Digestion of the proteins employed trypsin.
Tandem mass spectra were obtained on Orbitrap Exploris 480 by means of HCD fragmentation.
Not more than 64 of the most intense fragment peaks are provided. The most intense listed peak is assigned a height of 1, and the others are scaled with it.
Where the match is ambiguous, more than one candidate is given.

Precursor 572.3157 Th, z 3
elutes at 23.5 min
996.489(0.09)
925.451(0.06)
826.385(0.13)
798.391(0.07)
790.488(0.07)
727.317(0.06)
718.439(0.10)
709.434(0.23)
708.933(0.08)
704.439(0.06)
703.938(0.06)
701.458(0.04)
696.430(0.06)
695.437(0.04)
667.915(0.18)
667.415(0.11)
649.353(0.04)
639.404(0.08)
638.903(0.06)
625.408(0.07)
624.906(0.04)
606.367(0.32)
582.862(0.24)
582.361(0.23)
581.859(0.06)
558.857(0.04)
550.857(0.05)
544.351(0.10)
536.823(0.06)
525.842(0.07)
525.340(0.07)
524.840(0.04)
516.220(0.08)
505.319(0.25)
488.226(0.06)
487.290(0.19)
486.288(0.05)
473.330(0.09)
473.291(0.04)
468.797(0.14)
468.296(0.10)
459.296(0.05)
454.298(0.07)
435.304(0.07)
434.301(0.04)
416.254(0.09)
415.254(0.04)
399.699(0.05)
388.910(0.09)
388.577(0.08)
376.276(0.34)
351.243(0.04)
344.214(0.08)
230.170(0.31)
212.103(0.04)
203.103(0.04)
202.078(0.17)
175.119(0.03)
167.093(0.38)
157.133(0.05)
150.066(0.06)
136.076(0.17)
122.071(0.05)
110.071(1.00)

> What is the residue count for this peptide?
A total of 13 residues.

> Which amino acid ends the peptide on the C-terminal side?
Lysine, symbol K.

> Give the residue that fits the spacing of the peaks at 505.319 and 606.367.
The interval measures 101.048 and matches threonine (T), residue mass 101.048.

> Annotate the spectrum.
376.276 -> y1, 505.319 -> y2, 606.367 -> y3, 790.488 -> y5, 516.220 -> b4, 727.317 -> b6, 826.385 -> b7, 925.451 -> b8, 996.489 -> b9, 488.226 -> a4, 798.391 -> a7, 110.071 -> immonium H, 136.076 -> immonium Y, 230.170 -> cleaved tag

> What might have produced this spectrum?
{"YTNHPNVVALTEK[TMT6plex]": "99%"}

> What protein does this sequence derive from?
Acyl-CoA dehydrogenase (AOB46_11040, A0A0N1KSR3, Chryseobacterium indologenes), residues 569 to 581; number of other genes with the same peptide: 4.

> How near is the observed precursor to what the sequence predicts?
By calculation the m/z is 572.3157, which means an error of 0.0 ppm.